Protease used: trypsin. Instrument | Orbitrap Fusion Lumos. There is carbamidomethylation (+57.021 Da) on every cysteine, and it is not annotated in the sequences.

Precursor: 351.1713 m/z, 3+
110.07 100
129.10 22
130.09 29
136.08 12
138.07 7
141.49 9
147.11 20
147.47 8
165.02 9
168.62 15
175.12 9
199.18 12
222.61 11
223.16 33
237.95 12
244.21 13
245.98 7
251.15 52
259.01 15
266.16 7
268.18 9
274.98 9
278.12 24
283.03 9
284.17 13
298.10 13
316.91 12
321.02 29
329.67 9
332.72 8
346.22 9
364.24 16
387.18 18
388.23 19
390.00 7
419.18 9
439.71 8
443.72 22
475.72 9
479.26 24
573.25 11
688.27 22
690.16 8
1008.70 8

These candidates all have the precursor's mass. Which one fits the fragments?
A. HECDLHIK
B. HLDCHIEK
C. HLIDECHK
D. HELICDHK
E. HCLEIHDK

Pick C, HLIDECHK.

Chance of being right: 0.99
Assignments:
- y_1, 147.11
- y_2, 284.17
- y_3^2+, 222.61
- y_4, 573.25
- y_5, 688.27
- b_2, 251.15
- b_3, 364.24
- b_4, 479.26
- y_1-H2O, 129.10
- y_1-NH3, 130.09
- y_2-H2O, 266.16
- y_4-H2O^2+, 278.12
- b_3-H2O, 346.22
- a_2, 223.16
- internal CH, 298.10
- imm H, 110.07